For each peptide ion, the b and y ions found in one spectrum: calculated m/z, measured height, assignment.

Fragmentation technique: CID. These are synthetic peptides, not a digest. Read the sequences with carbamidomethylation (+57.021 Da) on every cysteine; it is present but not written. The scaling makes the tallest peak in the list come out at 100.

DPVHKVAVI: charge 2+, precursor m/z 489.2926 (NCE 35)
213.087	3	b2
225.111	1	b4^2
231.170	4	y2
265.189	1	y5^2
302.207	1	y3
312.155	6	b3
333.719	8	y6^2
338.692	1	b6^2
374.211	4	b7^2
383.253	11	y7^2
401.276	6	y4
423.745	66	b8^2
431.779	100	y8^2
449.214	5	b4
529.371	8	y5
577.309	3	b5
666.430	27	y6
676.378	7	b6
747.415	8	b7
765.498	3	y7
846.483	7	b8
862.551	1	y8

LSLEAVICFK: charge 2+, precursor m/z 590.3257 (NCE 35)
201.123	10	b2
294.181	7	y2
314.207	7	b3
369.204	1	y6^2
443.250	25	b4
454.212	75	y3
490.268	41	y8^2
514.287	21	b5
533.784	5	y9^2
567.296	100	y4
613.356	37	b6
666.364	64	y5
726.440	32	b7
737.401	78	y6
866.444	55	y7
886.470	7	b8
979.528	40	y8
1033.539	10	b9
1066.560	9	y9

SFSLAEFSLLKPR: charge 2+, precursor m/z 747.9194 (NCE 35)
235.108	6	b2
272.172	44	y2
322.140	12	b3
357.237	2	y6^2
400.267	52	y3
430.771	4	y7^2
435.224	5	b4
495.293	7	y8^2
506.261	6	b5
513.351	40	y4
530.811	23	y9^2
587.353	23	y10^2
612.337	2	b11^2
626.435	29	y5
630.869	87	y11^2
635.304	9	b6
704.403	14	y12^2
713.467	74	y6
782.372	5	b7
860.535	100	y7
869.404	3	b8
982.488	6	b9
989.578	100	y8
1060.615	95	y9
1095.572	12	b10
1173.699	13	y10
1223.667	2	b11
1260.731	17	y11
1320.720	2	b12

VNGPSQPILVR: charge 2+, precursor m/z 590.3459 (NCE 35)
175.119	2	y1
214.119	4	b2
271.140	1	b3
274.187	3	y2
299.208	1	y5^2
363.237	1	y6^2
368.193	1	b4
387.271	7	y3
455.225	11	b5
455.279	11	y8^2
483.790	24	y9^2
500.355	1	y4
540.812	19	y10^2
583.283	4	b6
597.408	22	y5
680.336	1	b7
725.467	2	y6
793.420	2	b8
812.499	1	y7
906.504	2	b9
909.552	9	y8
966.573	100	y9
1005.573	4	b10
1080.616	1	y10

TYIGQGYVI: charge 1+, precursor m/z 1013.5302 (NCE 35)
378.202	4	b3
394.234	1	y3
435.224	1	b4
451.255	1	y4
563.282	9	b5
579.314	4	y5
620.304	5	b6
636.335	23	y6
749.419	33	y7
783.367	36	b7
882.436	100	b8
912.483	1	y8

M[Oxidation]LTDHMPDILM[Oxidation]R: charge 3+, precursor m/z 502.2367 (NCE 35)
175.119	2	y1
218.123	2	y3^2
261.127	16	b2
274.665	3	y4^2
307.634	7	b5^2
322.154	7	y2
332.178	1	y5^2
362.174	2	b3
373.154	11	b6^2
380.705	74	y6^2
421.680	2	b7^2
435.238	21	y3
446.225	14	y7^2
477.201	5	b4
479.194	12	b8^2
514.754	7	y8^2
535.736	6	b9^2
548.323	11	y4
572.268	8	y9^2
592.278	2	b10^2
614.260	35	b5
622.792	100	y10^2
663.349	8	y5
665.796	2	b11^2
679.334	13	y11^2
745.301	15	b6
760.402	48	y6
842.354	1	b7
891.443	2	y7
957.380	3	b8
1028.502	1	y8
1070.464	1	b9
1244.576	1	y10

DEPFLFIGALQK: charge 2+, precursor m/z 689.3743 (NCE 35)
245.077	3	b2
275.171	2	y2
315.203	1	y6^2
342.130	1	b3
388.255	5	y3
445.279	1	y8^2
459.293	8	y4
489.198	2	b4
516.314	23	y5
518.813	1	y9^2
567.340	100	y10^2
602.282	13	b5
629.398	11	y6
631.861	1	y11^2
749.350	8	b6
776.466	19	y7
862.435	15	b7
889.551	6	y8
919.456	6	b8
990.493	6	b9
1036.619	2	y9
1103.577	6	b10
1133.672	8	y10
1231.636	5	b11

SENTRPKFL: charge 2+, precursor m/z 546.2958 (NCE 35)
217.082	11	b2
279.170	22	y2
331.125	1	b3
343.167	1	b6^2
381.237	2	y6^2
407.214	5	b7^2
407.265	5	y3
432.173	3	b4
438.259	35	y7^2
480.749	100	b8^2
502.780	7	y8^2
504.318	32	y4
588.274	47	b5
660.419	8	y5
685.326	1	b6
761.467	9	y6
813.421	43	b7
875.510	25	y7
960.490	1	b8
1004.552	1	y8

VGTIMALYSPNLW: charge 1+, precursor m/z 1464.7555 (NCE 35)
432.224	1	y3
502.269	2	b5
529.277	8	y4
573.307	1	b6
616.309	1	y5
686.391	1	b7
779.372	2	y6
849.454	1	b8
892.456	3	y7
936.486	100	b9
1033.539	4	b10
1094.534	1	y9
1147.582	10	b11
1207.618	1	y10
1260.666	96	b12
1308.666	2	y11
1365.687	1	y12